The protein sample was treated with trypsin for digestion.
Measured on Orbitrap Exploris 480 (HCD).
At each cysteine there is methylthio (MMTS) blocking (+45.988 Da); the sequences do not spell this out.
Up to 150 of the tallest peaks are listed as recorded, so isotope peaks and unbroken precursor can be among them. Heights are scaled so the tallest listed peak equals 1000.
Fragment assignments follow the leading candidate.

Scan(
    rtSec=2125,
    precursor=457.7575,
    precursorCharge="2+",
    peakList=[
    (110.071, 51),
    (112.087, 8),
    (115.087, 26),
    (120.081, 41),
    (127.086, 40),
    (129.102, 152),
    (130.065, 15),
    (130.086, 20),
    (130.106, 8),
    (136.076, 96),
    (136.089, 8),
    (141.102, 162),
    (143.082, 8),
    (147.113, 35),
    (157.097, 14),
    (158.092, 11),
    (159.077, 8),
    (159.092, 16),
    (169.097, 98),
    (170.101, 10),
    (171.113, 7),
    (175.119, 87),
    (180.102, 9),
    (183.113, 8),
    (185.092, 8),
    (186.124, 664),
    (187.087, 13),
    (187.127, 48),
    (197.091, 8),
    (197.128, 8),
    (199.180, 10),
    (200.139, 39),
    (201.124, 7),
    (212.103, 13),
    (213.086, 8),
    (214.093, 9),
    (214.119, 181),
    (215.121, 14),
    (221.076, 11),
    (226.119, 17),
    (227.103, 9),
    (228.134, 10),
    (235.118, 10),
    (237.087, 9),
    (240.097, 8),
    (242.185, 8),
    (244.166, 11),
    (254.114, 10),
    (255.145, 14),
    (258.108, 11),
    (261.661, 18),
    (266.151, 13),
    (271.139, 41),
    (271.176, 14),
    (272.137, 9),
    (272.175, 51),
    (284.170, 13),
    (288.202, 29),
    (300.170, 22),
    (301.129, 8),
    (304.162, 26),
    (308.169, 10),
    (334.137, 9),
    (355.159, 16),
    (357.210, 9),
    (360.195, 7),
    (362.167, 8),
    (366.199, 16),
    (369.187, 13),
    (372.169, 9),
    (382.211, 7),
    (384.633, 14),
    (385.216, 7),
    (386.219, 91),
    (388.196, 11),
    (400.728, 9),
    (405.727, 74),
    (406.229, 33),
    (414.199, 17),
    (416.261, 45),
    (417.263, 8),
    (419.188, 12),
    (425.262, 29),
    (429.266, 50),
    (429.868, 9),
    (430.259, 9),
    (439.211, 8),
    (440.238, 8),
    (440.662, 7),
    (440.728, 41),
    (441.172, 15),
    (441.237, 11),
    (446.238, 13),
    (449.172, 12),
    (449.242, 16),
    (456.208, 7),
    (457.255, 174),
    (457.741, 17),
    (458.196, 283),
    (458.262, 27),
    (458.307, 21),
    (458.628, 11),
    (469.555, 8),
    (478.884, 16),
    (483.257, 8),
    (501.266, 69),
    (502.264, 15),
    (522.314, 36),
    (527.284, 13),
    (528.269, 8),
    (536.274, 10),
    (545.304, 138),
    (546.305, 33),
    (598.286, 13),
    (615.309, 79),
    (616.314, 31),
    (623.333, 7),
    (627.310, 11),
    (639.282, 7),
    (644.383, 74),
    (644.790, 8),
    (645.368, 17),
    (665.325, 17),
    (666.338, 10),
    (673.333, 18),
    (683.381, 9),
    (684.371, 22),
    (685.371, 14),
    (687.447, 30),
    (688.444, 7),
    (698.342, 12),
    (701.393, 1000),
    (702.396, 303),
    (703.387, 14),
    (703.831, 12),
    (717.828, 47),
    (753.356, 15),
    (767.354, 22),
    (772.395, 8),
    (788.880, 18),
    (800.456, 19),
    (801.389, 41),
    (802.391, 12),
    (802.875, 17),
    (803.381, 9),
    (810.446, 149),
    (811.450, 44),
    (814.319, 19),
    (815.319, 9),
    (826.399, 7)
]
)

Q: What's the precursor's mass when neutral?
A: From (m/z − 1.00728) × 2 we get 913.500 Da.

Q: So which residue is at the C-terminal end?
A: It is arginine (R).

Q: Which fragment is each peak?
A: y1 +R (175.119); y2 +L (288.202); y3 +Q (416.261); y4 +E (545.304); y6 +GV (701.393); y7 +V (800.456); b2 +NV (214.119); b3 +G (271.139); b6 +VEQ (627.310); y1-NH3 (158.092); y2-NH3 (271.176); y6-H2O (683.381); y6-NH3 (684.371); b2-NH3 (197.091); b3-NH3 (254.114); a2 (186.124); parent-NH3++ (449.242); internal VG-CO (129.102); internal VG (157.097); internal EQ-H2O (240.097); internal EQ (258.108); internal GVEQ (414.199); imm. R-NH3 (112.087); internal VG-CO isotope (130.106); a2 isotope (187.127); b2 isotope (215.121); y3 isotope (417.263); y4 isotope (546.305); y6-NH3 isotope (685.371); y6 isotope (702.396)

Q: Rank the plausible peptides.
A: NVGVEQLR
Match probability: 0.99
Next best: -

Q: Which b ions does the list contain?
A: b2, b3 and b6.

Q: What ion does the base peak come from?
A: Ion: y6. m/z: 701.393. Corresponds to the last 6 residues (GVEQLR), charge 1+.